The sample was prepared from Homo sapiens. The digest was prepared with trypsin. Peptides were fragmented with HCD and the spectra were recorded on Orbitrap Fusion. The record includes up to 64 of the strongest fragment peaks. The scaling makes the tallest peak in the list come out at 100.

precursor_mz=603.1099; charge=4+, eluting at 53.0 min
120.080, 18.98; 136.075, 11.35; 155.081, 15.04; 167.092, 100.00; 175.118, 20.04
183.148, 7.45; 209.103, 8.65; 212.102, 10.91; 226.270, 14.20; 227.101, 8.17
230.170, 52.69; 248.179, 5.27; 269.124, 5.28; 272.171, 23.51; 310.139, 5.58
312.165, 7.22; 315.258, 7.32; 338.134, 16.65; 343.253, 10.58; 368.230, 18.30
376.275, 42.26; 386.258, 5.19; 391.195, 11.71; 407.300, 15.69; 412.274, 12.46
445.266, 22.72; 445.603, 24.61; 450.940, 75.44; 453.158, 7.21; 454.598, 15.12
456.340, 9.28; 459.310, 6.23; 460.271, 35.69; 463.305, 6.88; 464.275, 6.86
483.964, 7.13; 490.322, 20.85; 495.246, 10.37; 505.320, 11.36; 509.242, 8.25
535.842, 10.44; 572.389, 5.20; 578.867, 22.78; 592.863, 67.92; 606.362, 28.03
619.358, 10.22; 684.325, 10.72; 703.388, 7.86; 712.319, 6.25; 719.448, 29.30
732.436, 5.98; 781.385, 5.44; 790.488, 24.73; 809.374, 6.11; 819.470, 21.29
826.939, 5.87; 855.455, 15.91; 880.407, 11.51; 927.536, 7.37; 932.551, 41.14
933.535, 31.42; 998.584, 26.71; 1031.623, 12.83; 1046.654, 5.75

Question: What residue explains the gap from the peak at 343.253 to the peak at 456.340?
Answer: A difference of 113.087 is observed; it matches leucine or isoleucine (L/I), residue mass 113.084.

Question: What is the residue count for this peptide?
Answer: 16 residues.

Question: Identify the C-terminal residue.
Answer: It is arginine (R).

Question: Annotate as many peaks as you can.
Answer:
- b(6)++, 592.863
- whole tag, 230.170
- y(8)+, 932.551
- b(7)+++, 460.271
- y(7)+, 819.470
- y(1)+, 175.118
- imm(F), 120.080
- y(3)-NH3+, 368.230
- b(3)++, 407.300
- y(9)+, 1031.623
- b(1)+, 343.253
- b(5)++, 535.842
- y(5)+, 619.358
- b(2)+, 456.340
- a(1)+, 315.258
- y(6)+, 732.436

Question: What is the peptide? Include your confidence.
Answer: [TMT6plex]-IIK[TMT6plex]PC[Carbamidomethyl]NH[Carbamidomethyl]VLSLSFPIR
ID confidence: 90%
Runners-up: none